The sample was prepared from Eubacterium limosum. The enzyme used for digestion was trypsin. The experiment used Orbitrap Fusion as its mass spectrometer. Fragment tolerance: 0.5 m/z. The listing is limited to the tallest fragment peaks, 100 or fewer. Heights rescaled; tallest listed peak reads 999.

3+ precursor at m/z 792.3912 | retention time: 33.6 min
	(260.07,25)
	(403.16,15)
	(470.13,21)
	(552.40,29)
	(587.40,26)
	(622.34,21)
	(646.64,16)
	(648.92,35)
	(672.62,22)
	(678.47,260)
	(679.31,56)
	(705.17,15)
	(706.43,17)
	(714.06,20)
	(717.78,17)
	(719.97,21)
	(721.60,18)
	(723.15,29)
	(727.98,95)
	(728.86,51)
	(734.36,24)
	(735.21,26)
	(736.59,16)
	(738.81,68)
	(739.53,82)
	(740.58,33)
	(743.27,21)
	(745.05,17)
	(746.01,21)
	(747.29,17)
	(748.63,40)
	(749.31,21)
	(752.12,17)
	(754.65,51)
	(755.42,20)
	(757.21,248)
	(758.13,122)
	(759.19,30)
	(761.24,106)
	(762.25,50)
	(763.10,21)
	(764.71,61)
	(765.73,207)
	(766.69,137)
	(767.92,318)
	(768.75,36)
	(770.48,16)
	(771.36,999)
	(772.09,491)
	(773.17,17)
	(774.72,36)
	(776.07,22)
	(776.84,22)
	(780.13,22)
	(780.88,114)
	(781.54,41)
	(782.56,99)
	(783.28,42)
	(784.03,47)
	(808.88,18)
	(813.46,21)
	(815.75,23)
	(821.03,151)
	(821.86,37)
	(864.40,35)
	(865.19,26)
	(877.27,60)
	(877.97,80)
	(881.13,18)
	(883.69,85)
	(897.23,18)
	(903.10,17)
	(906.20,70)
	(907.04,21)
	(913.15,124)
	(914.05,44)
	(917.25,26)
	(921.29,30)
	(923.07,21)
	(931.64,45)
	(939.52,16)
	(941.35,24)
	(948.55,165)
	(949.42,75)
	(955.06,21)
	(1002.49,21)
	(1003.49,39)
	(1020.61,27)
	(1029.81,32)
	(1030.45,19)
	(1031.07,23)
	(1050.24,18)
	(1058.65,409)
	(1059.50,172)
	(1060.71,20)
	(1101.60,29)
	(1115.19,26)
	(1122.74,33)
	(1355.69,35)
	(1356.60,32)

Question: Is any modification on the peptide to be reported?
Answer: No reportable modification.

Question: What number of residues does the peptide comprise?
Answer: It has 22 residues.

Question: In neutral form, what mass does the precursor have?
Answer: In daltons, 2374.152, from (m/z − 1.00728) × 3.

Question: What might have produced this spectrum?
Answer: MQGYAALWVPGMDHASIATEVK
Probability: 99%

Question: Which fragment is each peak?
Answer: b2 260.07 | b6 622.34 | y13²⁺ 678.47 | y14²⁺ 727.98 | b7 735.21 | y15²⁺ 821.03 | y17²⁺ 913.15 | b8 921.29 | y18²⁺ 948.55 | b9-H2O 1002.49 | b9-NH3 1003.49 | b9 1020.61 | y20²⁺ 1058.65 | b21²⁺ 1115.19 | y21²⁺ 1122.74 | y13 1355.69 | y13 M+1 1356.60

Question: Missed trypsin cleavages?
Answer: None present.

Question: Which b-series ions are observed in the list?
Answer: b2, b6, b7, b8, b9 and b21.